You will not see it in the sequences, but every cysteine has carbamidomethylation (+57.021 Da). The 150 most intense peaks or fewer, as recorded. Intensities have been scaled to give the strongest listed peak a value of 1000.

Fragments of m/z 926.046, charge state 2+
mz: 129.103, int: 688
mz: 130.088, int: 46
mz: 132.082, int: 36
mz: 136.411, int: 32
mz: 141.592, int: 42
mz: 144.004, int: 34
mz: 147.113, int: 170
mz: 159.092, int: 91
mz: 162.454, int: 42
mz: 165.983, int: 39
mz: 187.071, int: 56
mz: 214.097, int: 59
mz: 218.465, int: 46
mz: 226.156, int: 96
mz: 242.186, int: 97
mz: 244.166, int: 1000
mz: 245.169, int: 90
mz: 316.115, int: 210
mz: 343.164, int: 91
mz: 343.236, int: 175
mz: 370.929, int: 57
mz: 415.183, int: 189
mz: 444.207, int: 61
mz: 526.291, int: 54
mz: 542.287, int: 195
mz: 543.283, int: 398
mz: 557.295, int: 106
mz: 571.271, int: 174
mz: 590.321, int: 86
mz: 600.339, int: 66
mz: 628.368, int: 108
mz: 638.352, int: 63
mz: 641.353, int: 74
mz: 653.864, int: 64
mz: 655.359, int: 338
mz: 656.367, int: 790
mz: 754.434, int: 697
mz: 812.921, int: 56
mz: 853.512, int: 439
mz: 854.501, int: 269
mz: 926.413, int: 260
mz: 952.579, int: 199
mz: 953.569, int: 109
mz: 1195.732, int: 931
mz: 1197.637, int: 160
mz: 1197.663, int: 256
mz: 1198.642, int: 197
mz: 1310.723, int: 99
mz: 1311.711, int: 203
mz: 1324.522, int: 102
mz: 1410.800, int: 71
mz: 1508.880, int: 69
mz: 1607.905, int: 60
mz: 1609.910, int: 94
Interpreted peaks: 147.113 y1 | 244.166 y2 | 343.236 y3 | 1195.732 y11 | 1609.910 y15 | 242.186 b2 | 557.295 b5 | 656.367 b6 | 1197.637 b11 | 1310.723 b12 | 129.103 y1-H2O | 130.088 y1-NH3 | 226.156 y2-H2O | 638.352 b6-H2O | 526.291 b10-NH3²⁺ | 590.321 b11-H2O²⁺ | 628.368 a6 | 187.071 internal-GE | 316.115 internal-GEE | 415.183 internal-GEEV | 444.207 internal-KGEE | 542.287 internal-PITTE | 245.169 y2 iso1 | 1198.642 b11 iso1
Proposed sequence: IKGEEVPITTEIVVVPK (99%)
Mods: none
Molecular formula: C85H147N19O26
Calculated mass: 1850.0765 Da
Matched intensity: 56%
Cleavages seen: 8 of 16
From protein: DNA-directed RNA polymerase subunit beta (LOC113494851, A0A7E5VLE3)
Precursor neutral mass: 1850.077 Da

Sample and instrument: The study's record names Spodoptera frugiperda and Trichoplusia ni. Sample conditions: strain: High Five; material: cells; extract: tryptic peptides, high pH reversed-phase prefractionated; method: MaxQuant Andromeda peak list, HCD FTMS. Proteins were proteolysed with trypsin. Peaks come from MaxQuant's processed lists, in which most multiply charged fragments are given as 1+.